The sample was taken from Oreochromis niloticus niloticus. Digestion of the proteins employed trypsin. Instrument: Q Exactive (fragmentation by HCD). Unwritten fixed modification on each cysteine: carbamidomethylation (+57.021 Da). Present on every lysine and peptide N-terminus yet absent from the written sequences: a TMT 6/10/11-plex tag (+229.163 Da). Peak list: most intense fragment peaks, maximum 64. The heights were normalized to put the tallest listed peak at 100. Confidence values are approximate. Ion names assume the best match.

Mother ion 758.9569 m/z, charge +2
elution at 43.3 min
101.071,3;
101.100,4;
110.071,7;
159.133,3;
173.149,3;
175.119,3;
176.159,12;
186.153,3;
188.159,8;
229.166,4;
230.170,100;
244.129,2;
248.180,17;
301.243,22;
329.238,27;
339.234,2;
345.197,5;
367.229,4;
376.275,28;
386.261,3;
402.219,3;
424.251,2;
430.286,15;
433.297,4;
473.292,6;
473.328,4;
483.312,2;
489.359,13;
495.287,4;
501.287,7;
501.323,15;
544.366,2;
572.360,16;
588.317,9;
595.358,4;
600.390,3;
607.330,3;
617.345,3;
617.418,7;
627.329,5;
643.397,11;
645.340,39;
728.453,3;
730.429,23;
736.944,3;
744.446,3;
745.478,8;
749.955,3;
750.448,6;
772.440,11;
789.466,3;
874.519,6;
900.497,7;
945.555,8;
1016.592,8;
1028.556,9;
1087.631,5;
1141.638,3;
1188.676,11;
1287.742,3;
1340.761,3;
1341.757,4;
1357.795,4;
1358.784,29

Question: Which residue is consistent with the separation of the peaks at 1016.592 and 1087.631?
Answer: Difference 71.039, in line with alanine (A) (residue mass 71.037).

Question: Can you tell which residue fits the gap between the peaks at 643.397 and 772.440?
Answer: Subtraction gives 129.043, which matches the residue mass of glutamate (E) (129.043).

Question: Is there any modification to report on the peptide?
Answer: No, there is none to report.

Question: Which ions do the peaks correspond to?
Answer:
| m/z | ion |
|---|---|
| 376.28 | y1 |
| 489.36 | y2 |
| 617.42 | y3 |
| 745.48 | y4 |
| 874.52 | y5 |
| 945.56 | y6 |
| 1016.59 | y7 |
| 1087.63 | y8 |
| 1188.68 | y9 |
| 329.24 | b1 |
| 430.29 | b2 |
| 501.32 | b3 |
| 572.36 | b4 |
| 643.40 | b5 |
| 772.44 | b6 |
| 900.50 | b7 |
| 1028.56 | b8 |
| 1141.64 | b9 |
| 600.39 | y3-NH3 |
| 728.45 | y4-NH3 |
| 483.31 | b3-H2O |
| 301.24 | a1 |
| 473.33 | a3 |
| 544.37 | a4 |
| 744.45 | a6 |
| 749.96 | precursor-H2O++ |
| 750.45 | precursor-NH3++ |
| 244.13 | int. TAA |
| 101.07 | Imm-Q |
| 230.17 | whole tag |

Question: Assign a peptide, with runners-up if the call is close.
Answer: VTAAAEQQLK - secure, 99%

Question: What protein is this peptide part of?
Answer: Alanine--glyoxylate aminotransferase 2, mitochondrial (AGXT2, I3JLI5), residues 128 to 137.

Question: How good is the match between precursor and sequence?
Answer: The deviation from the calculated m/z of 758.9586 is -2.2 ppm.

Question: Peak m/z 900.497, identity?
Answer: m/z 900.497 is assigned as b7, that is, the first 7 residues (VTAAAEQ), charge 1+.

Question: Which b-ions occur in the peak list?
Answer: b1, b2, b3, b4, b5, b6, b7, b8 and b9.